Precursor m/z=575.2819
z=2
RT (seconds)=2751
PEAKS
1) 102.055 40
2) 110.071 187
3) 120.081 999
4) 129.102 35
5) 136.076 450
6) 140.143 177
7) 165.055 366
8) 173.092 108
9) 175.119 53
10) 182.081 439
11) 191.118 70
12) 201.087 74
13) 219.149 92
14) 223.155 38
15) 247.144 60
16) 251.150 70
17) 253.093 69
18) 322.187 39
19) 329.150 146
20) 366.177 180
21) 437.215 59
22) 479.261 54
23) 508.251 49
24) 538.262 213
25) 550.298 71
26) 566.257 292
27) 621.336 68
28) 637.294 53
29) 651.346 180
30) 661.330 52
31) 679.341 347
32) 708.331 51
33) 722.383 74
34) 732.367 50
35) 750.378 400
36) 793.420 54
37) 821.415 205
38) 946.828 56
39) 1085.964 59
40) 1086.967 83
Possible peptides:
1) AELDHLAAFY, probability 0.99
Mods: none
Molecular formula: C54H76N12O16
Mass error: -0.8 ppm
Matched intensity: 78%
Bond coverage: 6 of 9
Source protein: Xylose isomerase (O3P69_002991, A0AAW0UMC4)
Order not shown by the fragments: A1-E2, L3-H5
Explained peaks:
| m/z | ion |
|---|---|
| 102.06 | imm. E |
| 110.07 | imm. H |
| 120.08 | imm. F |
| 136.08 | imm. Y |
| 173.09 | a2 |
| 182.08 | y1 |
| 201.09 | b2 |
| 223.16 | int HL-CO |
| 251.15 | int HL |
| 253.09 | int DH |
| 322.19 | int HLA |
| 329.15 | y2 |
| 366.18 | int LDH |
| 437.22 | int DHLA |
| 479.26 | int LDHL |
| 538.26 | a5 |
| 566.26 | b5 |
| 651.35 | a6 |
| 661.33 | b6-H2O |
| 679.34 | b6 |
| 722.38 | a7 |
| 732.37 | b7-H2O |
| 750.38 | b7 |
| 793.42 | a8 |
| 821.42 | b8 |

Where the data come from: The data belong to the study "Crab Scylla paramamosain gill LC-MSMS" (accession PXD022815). The sample analysed here came from Scylla paramamosain. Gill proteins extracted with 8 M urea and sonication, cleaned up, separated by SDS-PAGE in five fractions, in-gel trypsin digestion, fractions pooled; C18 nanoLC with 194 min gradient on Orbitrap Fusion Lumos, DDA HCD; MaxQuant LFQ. The proteins were cleaved with trypsin. For these measurements the instrument was Orbitrap Fusion Lumos and fragmentation was done by HCD.